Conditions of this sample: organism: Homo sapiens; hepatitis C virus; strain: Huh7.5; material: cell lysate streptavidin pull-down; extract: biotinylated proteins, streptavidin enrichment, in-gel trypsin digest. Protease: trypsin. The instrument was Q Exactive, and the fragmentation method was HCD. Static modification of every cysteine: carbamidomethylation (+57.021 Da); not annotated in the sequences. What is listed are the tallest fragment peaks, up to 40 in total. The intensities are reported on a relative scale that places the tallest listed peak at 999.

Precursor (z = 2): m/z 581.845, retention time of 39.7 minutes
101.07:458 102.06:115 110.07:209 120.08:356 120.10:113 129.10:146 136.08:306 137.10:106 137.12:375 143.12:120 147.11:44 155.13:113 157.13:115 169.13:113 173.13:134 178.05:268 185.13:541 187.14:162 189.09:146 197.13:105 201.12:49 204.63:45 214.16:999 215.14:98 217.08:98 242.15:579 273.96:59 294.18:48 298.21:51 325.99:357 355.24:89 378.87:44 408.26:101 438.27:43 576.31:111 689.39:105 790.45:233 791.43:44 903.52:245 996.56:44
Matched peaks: no assignments
Possible identities: no confident match
Neutral mass: 1161.675 Da